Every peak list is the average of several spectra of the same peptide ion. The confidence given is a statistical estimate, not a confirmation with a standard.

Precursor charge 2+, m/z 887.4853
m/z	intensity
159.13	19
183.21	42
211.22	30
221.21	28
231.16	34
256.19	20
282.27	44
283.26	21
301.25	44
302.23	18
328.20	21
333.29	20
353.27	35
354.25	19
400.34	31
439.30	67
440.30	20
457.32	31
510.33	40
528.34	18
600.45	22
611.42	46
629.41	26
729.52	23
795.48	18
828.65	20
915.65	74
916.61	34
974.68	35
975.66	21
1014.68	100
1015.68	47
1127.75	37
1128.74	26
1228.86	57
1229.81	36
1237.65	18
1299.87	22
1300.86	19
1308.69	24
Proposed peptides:
1. EPFTATIVSVESLVGPK (0.99)
Modifications: none; Monoisotopic mass: 1772.9560 Da; Matched intensity: 51%; Bond coverage: 10 of 16; Order not fixed by the main ion series: E1-T4, S12-L13, G15-K17
Labelled peaks: 301.25 -> y3+; 400.34 -> y4+; 600.45 -> y6+; 729.52 -> y7+; 828.65 -> y8+; 915.65 -> y9+; 1014.68 -> y10+; 1127.75 -> y11+; 1228.86 -> y12+; 1299.87 -> y13+; 457.32 -> b4-H2O+; 528.34 -> b5-H2O+; 629.41 -> b6-H2O+; 916.61 -> y9+ M+1; 1015.68 -> y10+ M+1; 1128.74 -> y11+ M+1; 1229.81 -> y12+ M+1; 1300.86 -> y13+ M+1

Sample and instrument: The origin of the sample is Zea mays. Note that fragmentation was by HCD. Fragment tolerance: 0.5 m/z.